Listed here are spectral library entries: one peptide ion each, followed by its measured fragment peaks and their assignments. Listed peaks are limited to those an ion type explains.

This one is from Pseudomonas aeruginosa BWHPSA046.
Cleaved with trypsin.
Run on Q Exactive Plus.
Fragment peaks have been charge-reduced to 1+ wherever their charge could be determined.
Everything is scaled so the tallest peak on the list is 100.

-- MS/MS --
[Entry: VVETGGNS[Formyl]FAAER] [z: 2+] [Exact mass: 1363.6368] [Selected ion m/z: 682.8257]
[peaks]
102.056 = 5 <Imm-E>, 158.093 = 5 <y1-NH3>, 171.149 = 85 <a2>, 175.119 = 25 <y1>
199.144 = 57 <b2>, 201.124 = 6 <internal VE-CO>, 216.098 = 5 <internal TGG>, 229.120 = 7 <internal VE>
231.098 = 4 <internal ET>, 304.162 = 5 <y2>, 328.189 = 8 <b3>, 375.199 = 15 <y3>
446.234 = 17 <y4>, 519.238 = 5 <y10^2+>, 593.302 = 12 <y5>, 624.288 = 5 <y12-H2O^2+>
708.328 = 12 <y6>, 879.395 = 24 <y8>, 936.416 = 67 <y9>, 1037.467 = 76 <y10>
1148.495 = 14 <y11-H2O>, 1149.482 = 6 <y11-NH3>, 1166.511 = 100 <y11>
Est. probability: 0.90